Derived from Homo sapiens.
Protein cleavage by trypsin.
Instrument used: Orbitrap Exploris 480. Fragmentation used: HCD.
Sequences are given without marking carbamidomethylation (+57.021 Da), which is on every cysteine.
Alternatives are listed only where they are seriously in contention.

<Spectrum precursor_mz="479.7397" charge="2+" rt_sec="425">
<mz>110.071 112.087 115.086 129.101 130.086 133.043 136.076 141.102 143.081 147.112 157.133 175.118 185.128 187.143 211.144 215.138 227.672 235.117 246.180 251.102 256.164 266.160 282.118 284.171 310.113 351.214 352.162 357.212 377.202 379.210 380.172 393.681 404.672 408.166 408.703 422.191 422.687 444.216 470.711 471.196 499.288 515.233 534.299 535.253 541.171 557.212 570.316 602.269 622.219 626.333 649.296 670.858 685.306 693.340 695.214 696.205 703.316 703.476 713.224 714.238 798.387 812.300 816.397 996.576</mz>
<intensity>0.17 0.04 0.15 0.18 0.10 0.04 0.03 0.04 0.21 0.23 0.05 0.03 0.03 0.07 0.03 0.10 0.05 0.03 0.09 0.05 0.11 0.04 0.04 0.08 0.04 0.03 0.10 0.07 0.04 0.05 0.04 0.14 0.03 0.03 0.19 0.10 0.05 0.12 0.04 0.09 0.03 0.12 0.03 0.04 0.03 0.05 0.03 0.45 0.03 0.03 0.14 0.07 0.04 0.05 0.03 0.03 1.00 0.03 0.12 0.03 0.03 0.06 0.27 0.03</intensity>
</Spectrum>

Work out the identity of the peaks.
ion	m/z
y1 +K	147.112
y2 +H	284.171
y4 +AC	515.233
y5 +S	602.269
y6 +T	703.316
y6(2+)	352.162
y7 +I	816.397
y7(2+)	408.703
b2 +AA	143.081
b3 +I	256.164
b4 +T	357.212
y1-18	129.101
y1-17	130.086
y2-18	266.160
y6-18	685.306
y7-18	798.387
a2	115.086
internal-AI-28	157.133
internal-AI	185.128
internal-IT-28	187.143
internal-IT	215.138
Imm-H	110.071
Imm-C(cam)	133.043

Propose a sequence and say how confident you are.
AAITSACHK, 99%

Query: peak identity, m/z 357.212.
At m/z 357.212 the ion is b4, which denotes the first 4 residues (AAIT), charge 1+.